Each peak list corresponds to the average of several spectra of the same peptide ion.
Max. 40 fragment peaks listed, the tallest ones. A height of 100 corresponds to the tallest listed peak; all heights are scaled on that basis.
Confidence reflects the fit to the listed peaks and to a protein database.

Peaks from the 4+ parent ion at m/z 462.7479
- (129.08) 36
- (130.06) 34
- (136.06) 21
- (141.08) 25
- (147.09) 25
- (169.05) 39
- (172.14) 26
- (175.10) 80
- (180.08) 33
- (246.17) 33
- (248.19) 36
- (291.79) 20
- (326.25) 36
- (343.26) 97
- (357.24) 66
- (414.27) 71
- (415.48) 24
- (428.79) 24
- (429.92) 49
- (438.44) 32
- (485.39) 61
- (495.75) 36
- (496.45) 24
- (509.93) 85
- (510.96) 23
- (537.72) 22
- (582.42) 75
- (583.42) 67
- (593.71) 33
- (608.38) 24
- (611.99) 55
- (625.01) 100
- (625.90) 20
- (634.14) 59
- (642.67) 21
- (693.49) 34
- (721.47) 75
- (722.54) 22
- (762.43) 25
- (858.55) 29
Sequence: RVTPPGLHC(+57.02)FTPAAPAR (prob. 99%)
Formula: C82H130N26O21S | Cleavages seen: 11 of 16
Peak labels: 175.10: y1, 246.17: y2, 343.26: y3, 172.14: y3^2, 414.27: y4, 485.39: y5, 582.42: y6, 291.79: y6^2, 495.75: y9^2, 357.24: b3, 608.38: b6, 721.47: b7, 858.55: b8, 429.92: b8^2, 509.93: b9^2, 634.14: b11^2, 129.08: a1 or b2^2, 722.54: b7+i

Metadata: Origin (species): Zea mays. Fragmentation used: HCD. Fragment masses are of low resolution, good to about 0.5 m/z.